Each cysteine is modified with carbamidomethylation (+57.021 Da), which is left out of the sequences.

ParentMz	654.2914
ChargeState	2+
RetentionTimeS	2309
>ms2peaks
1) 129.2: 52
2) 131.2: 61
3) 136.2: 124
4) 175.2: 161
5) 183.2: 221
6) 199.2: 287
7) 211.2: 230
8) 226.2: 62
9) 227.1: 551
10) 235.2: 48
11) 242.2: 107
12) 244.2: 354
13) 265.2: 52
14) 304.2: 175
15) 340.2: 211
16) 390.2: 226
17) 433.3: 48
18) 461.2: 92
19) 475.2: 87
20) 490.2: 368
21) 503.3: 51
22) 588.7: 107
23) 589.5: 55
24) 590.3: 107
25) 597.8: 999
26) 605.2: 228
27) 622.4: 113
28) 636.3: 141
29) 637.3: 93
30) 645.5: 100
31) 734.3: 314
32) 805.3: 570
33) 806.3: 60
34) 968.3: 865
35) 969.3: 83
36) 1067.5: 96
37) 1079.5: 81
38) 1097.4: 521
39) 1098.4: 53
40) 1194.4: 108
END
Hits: {"LPEYAEDGEER": "99%"}
Mods: none
Monoisotopic mass: 1306.5677 Da
Explained intensity: 68%
Backbone bonds with an ion: 10 of 10
From protein: Putative helicase (SPN3US_0073, G5DEG6)
Residues: 39-49
Ion assignments:
ion	m/z
Y immonium	136.2
y1	175.2
a2	183.2
b2	211.2
y2	304.2
b3	340.2
y3	433.3
a4	475.2
y4	490.2
b4	503.3
y10^2	597.8
y5	605.2
precursor-18^2	645.5
y6	734.3
y7	805.3
y7 13C	806.3
y8	968.3
y8 13C	969.3
y9-18	1079.5
y9	1097.4
y9 13C	1098.4
y10	1194.4

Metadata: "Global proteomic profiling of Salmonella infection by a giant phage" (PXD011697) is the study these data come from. The sample originates from Salmonella phage SPN3US. Conditions of this sample: material: cells; medium: M9CA medium with glucose. Cleaved with trypsin. What were the spectra measured on? Orbitrap Fusion Lumos. Fragment tolerance: 0.5 m/z.